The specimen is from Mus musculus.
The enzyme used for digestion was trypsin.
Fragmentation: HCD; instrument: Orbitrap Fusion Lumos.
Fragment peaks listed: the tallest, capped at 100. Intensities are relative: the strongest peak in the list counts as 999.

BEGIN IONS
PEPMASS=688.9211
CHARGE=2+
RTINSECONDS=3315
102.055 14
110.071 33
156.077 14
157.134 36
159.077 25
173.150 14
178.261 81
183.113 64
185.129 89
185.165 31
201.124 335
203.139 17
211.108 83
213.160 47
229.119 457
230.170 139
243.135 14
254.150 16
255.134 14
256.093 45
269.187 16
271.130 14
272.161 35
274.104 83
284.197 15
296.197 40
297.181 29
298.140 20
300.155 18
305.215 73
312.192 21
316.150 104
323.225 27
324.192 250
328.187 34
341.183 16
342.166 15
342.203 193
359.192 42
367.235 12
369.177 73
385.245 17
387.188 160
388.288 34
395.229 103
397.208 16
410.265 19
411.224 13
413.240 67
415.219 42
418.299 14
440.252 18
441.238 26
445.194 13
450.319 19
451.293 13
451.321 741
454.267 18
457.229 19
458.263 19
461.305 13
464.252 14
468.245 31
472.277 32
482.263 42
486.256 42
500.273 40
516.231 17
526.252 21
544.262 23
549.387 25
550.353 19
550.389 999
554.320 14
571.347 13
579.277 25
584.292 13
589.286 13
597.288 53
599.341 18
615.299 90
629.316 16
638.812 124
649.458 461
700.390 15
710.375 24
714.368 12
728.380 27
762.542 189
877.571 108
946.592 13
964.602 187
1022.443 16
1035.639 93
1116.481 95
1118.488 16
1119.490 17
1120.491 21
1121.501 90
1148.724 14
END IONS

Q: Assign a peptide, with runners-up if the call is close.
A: EVLASDLVVK[TMTpro], high

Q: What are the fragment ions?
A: y1 +K[TMTpro] (451.321), y2 +V (550.389), y3 +V (649.458), y4 +L (762.542), y5 +D (877.571), y6 +S (964.602), y7 +A (1035.639), y8 +L (1148.724), b2 +EV (229.119), b3 +L (342.203), b4 +A (413.240), b5 +S (500.273), b6 +D (615.299), b7 +L (728.380), y6-H2O (946.592), b2-H2O (211.108), b3-H2O (324.192), b4-H2O (395.229), b5-H2O (482.263), b6-H2O (597.288), b7-H2O (710.375), a1 (102.055), a2 (201.124), a4 (385.245), a5 (472.277), a7 (700.390), internal-LA-CO (157.134), internal-AS (159.077), internal-LA (185.129), internal-VL-CO (185.165), internal-VL (213.160), internal-LAS-H2O (254.150), internal-ASD-H2O (256.093), internal-LAS (272.161), internal-ASD (274.104), internal-VLA (284.197), internal-SDL-H2O (298.140), internal-SDL (316.150), internal-DLV (328.187), internal-LASD (387.188), internal-SDLV (415.219), intact tag (305.215)

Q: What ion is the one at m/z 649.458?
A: mz=649.458; ion=y3; description=the last 3 residues (VVK), charge 1+

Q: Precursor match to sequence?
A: The computed m/z is 688.9196; the error is therefore +2.1 ppm.

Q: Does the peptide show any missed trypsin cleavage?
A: There are none.